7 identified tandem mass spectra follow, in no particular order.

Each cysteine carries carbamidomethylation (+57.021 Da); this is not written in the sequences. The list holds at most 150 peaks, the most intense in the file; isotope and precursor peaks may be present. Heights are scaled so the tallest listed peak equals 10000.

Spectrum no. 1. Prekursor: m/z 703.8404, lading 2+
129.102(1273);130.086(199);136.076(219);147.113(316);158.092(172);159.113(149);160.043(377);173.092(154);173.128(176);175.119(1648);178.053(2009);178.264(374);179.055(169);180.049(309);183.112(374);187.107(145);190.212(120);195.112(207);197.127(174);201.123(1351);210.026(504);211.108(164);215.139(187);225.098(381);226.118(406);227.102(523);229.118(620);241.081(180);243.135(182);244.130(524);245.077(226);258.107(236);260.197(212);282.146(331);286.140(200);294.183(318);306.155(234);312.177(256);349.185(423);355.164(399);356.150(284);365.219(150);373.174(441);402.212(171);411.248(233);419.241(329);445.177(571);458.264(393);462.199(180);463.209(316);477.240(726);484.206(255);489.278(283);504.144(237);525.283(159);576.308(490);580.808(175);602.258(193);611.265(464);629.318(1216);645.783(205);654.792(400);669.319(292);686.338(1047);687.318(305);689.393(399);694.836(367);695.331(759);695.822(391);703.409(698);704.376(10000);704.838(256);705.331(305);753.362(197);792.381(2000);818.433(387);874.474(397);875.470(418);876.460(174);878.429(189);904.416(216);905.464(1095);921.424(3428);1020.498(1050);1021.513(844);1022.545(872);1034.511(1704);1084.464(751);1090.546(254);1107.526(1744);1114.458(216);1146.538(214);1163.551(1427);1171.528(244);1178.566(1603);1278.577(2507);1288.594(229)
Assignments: y1 175.119 | y2 312.177 | y3 411.248 | y5 629.318 | y6 792.381 | y7 921.424 | y8 1034.511 | y9 1163.551 | y10 1278.577 | b2 244.130 | b3 373.174 | y1-NH3 158.092 | y5-H2O^2 306.155 | b2-H2O 226.118 | b2-NH3 227.102 | b3-H2O 355.164 | precursor-H2O^2 694.836 | precursor-NH3^2 695.331 | immonium Y 136.076
Top candidate: KDEIEYSMVHR, 99%

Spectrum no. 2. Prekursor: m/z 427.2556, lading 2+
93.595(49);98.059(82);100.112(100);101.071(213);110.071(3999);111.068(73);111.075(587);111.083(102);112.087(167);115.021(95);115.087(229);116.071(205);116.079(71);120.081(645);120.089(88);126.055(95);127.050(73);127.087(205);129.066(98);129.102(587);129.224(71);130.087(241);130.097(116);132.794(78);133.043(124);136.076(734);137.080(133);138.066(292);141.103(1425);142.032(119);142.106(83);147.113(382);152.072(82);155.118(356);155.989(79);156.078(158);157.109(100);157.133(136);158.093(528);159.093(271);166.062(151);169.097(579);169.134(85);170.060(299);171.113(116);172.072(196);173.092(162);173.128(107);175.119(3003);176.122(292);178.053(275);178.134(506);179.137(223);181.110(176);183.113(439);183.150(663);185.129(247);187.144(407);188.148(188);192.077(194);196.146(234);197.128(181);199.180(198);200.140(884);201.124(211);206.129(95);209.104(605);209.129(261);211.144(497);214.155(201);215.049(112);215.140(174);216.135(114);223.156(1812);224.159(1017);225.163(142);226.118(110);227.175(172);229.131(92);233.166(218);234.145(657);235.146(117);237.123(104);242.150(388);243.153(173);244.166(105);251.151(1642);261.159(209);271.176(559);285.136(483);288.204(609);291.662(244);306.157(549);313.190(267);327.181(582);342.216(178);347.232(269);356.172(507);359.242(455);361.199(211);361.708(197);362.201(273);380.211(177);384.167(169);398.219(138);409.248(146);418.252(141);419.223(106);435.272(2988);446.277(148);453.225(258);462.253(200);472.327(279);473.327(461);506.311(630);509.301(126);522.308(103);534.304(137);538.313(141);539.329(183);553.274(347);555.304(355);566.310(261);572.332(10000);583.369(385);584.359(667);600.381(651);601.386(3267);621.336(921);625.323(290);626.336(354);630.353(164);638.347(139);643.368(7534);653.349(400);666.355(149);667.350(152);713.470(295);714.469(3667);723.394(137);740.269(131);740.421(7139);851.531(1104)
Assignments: y1 175.119 | y2 288.204 | y3 435.272 | y4 572.332 | y5 643.368 | y6 740.421 | b2 211.144 | b5 566.310 | y1-H2O 157.109 | y1-NH3 158.093 | y2-NH3 271.176 | y4-NH3 555.304 | y5-NH3 626.336 | y6-NH3 723.394 | y6-NH3^2 362.201 | a2 183.150 | a5 538.313 | precursor-H2O^2 418.252 | internal-PA-CO 141.103 | internal-PA 169.097 | internal-AH-CO 181.110 | internal-AH 209.104 | internal-FL-CO 233.166 | internal-FL 261.159 | internal-HF 285.136 | internal-PAH 306.157 | internal-AHF 356.172 | internal-HFL 398.219 | internal-PAHF 453.225 | immonium H 110.071 | immonium R-NH3 112.087 | immonium F 120.081 | immonium H isotope 111.075 | internal-PA-CO isotope 142.106 | y1 isotope 176.122
Top candidate: LPAHFLR, 99%

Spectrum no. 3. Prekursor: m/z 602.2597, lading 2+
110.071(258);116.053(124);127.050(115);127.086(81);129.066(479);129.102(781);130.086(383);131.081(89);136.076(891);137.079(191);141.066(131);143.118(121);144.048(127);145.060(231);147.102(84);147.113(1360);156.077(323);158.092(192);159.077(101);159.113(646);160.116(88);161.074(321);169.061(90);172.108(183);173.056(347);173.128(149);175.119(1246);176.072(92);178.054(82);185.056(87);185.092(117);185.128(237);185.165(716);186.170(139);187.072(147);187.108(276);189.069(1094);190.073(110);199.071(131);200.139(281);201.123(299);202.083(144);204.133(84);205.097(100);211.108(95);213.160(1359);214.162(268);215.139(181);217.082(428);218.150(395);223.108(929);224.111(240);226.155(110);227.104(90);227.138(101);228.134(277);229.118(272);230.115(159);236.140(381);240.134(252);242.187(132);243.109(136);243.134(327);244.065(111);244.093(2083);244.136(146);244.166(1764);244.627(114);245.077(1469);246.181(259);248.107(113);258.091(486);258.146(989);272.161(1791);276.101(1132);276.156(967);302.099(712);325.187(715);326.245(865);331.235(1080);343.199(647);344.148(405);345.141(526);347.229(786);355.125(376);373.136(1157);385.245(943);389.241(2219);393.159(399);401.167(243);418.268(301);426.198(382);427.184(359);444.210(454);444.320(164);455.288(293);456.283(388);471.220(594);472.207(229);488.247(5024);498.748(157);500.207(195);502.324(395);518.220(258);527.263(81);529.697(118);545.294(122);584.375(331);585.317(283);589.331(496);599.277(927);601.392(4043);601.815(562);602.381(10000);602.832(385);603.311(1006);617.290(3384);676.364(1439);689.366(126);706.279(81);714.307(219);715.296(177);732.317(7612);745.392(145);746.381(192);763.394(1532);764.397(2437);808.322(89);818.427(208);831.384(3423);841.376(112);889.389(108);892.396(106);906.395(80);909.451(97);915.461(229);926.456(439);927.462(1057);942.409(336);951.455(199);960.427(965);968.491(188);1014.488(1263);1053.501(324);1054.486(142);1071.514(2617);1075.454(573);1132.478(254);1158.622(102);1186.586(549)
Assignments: y1 175.119 | y4 488.247 | y5 617.290 | y6 732.317 | y7 831.384 | y8 960.427 | y9 1075.454 | y10 1132.478 | b2 129.066 | b3 244.093 | b4 373.136 | b5 472.207 | y1-NH3 158.092 | y4-NH3 471.220 | y5-H2O 599.277 | y6-H2O 714.307 | y6-NH3 715.296 | y8-H2O 942.409 | b4-H2O 355.125 | a4 345.141 | a5 444.210 | internal-GDE 302.099 | internal-DEV 344.148 | internal-GDEV 401.167
Top candidate: AGDEVDEPSER, 99%

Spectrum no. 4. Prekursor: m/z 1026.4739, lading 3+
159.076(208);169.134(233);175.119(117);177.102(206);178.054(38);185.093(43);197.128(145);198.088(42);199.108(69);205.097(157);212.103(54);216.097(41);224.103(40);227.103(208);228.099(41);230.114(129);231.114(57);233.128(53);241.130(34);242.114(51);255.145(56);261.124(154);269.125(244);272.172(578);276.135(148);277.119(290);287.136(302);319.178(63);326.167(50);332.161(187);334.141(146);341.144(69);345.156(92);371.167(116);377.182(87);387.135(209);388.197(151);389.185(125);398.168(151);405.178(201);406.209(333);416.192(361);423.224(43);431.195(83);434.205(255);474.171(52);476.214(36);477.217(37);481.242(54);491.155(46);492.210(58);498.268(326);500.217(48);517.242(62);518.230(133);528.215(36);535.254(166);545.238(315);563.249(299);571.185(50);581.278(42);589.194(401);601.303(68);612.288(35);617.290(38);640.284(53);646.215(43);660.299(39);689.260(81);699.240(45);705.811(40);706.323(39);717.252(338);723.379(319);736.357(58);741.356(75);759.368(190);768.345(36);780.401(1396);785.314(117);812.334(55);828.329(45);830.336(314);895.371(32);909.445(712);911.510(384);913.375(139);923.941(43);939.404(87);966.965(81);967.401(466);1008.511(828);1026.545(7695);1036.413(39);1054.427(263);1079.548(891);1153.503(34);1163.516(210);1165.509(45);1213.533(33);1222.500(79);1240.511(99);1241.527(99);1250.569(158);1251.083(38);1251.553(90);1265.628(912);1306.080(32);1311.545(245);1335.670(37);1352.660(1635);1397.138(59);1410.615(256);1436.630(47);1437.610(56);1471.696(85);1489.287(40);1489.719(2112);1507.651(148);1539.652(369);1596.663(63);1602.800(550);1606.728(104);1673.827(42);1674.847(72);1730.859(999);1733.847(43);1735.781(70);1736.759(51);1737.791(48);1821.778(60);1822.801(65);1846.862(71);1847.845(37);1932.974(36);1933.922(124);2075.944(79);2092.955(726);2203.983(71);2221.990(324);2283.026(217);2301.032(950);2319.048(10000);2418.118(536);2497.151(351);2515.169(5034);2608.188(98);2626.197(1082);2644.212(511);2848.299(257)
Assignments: y1 175.119 | y2 272.172 | y4 498.268 | y6 723.379 | y7 780.401 | y8 909.445 | y9 1008.511 | y10 1079.548 | y11 1265.628 | y12 1352.660 | y13 1489.719 | y14 1602.800 | y15 1673.827 | y16 1730.859 | y18^2 966.965 | y19 2092.955 | y20 2221.990 | y21 2319.048 | y22 2418.118 | y23 2515.169 | y24 2644.212 | y26 2848.299 | b2 159.076 | b3 230.114 | b4 287.136 | b5 434.205 | b6 563.249 | b7 660.299 | b8 759.368 | y2-NH3 255.145 | y4-NH3 481.242 | y13-H2O 1471.696 | y13-H2O^2 736.357 | y19-NH3 2075.944 | y20-H2O 2203.983 | y21-H2O 2301.032 | y23-H2O 2497.151 | y24-H2O 2626.197 | b3-H2O 212.103 | b4-H2O 269.125 | b5-H2O 416.192 | b6-H2O 545.238 | b8-H2O 741.356 | a5 406.209 | a6 535.254 | internal-PV-CO 169.134 | internal-GF-CO 177.102 | internal-PV 197.128 | internal-EP-CO 199.108 | internal-GF 205.097 | internal-EP 227.103 | internal-AGF 276.135 | internal-FE 277.119 | internal-GFE 334.141 | internal-SWA 345.156 | internal-PEC 387.135 | internal-AGFE 405.178 | internal-EPVP 423.224 | internal-GFEP 431.195 | internal-PECSD 589.194 | internal-PECSDG 646.215
Top candidate: SAAGFEPVPECSDGAIHSWAVEGPQPEPR, 99%

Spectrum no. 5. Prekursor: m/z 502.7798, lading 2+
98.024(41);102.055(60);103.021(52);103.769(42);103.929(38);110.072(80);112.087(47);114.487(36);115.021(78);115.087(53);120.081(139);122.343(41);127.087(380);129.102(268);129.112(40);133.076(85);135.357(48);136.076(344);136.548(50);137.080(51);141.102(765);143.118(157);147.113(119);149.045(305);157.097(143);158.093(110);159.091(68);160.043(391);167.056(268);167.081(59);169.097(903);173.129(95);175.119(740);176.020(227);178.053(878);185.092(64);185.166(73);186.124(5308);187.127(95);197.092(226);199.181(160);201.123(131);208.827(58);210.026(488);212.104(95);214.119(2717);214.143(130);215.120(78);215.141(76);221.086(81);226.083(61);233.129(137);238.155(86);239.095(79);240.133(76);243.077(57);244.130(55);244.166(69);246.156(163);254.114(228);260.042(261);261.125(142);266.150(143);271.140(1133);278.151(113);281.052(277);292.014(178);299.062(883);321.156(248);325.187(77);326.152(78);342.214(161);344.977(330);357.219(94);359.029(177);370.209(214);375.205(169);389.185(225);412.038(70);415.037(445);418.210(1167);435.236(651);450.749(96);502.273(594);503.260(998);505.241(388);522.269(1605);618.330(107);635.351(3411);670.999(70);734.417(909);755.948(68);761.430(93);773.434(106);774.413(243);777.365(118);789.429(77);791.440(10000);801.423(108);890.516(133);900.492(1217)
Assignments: y1 175.119 | y3 435.236 | y4 522.269 | y5 635.351 | y6 734.417 | y7 791.440 | y8 890.516 | b2 214.119 | b3 271.140 | b4 370.209 | y1-NH3 158.093 | y2-NH3 321.156 | y3-NH3 418.210 | y4-NH3 505.241 | y5-NH3 618.330 | y7-H2O 773.434 | y7-NH3 774.413 | b2-NH3 197.092 | b3-NH3 254.114 | a2 186.124 | a4 342.214 | internal-VG-CO 129.102 | internal-VG 157.097 | internal-SP-H2O 167.081 | internal-IS-CO 173.129 | internal-SP 185.092 | internal-IS 201.123 | internal-PY-CO 233.129 | internal-PY 261.125 | immonium R-NH3 112.087 | immonium R 129.112 | immonium Y 136.076 | immonium Y isotope 137.080 | a2 isotope 187.127 | b2 isotope 215.120
Top candidate: NVGVISPYR, 99%

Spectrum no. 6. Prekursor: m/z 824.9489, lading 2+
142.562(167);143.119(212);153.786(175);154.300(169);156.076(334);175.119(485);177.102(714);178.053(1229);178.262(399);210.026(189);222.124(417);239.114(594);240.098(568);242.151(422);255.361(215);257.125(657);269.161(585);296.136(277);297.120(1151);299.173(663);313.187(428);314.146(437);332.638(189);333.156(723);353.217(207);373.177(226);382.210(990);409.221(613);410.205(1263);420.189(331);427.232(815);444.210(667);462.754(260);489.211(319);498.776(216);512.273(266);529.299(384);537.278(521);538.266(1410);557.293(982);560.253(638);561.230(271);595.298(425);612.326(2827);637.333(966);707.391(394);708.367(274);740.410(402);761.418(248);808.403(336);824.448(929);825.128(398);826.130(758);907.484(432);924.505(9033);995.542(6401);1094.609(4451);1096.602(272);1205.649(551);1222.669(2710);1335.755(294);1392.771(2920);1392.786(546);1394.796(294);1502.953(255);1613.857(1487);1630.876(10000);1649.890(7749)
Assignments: y1 175.119 | y5 612.326 | y8 924.505 | y8^2 462.754 | y9 995.542 | y10 1094.609 | y11 1222.669 | y12 1335.755 | y13 1392.771 | b2 257.125 | b3 314.146 | b4 427.232 | y5-NH3 595.298 | y8-NH3 907.484 | y11-NH3 1205.649 | b2-H2O 239.114 | b2-NH3 240.098 | b3-H2O 296.136 | b3-NH3 297.120 | b4-H2O 409.221 | b4-NH3 410.205 | b5-H2O 537.278 | b5-NH3 538.266 | b6-NH3 637.333 | b7-NH3 708.367 | internal-LQ 242.151 | internal-QGL 299.173 | internal-PSK 313.187
Top candidate: QQGLQVAPSKPGPWR, 99%

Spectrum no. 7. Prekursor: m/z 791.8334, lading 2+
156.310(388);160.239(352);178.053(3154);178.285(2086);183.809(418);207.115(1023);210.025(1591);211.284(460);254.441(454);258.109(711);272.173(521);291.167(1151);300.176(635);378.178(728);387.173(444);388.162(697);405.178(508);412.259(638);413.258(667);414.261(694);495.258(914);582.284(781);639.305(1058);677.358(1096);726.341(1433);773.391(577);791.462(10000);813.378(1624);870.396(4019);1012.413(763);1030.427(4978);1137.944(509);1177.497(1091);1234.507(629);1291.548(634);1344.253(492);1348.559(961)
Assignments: y3 291.167 | y5 495.258 | y6 582.284 | y7 639.305 | y8 726.341 | y9 813.378 | y10 870.396 | y11 1030.427 | y12 1177.497 | y13 1234.507 | y14 1291.548 | y15 1348.559 | y11-H2O 1012.413 | b5-H2O 388.162 | a2 207.115
Top candidate: FSGGGFCGSSGSGFGSK, 99%

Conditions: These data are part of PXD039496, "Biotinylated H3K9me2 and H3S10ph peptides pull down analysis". Species of origin: Mus musculus. enzyme=trypsin. Mass spectrometer: Orbitrap Fusion Lumos. Charge deconvolution was applied to those fragments whose charge was readable.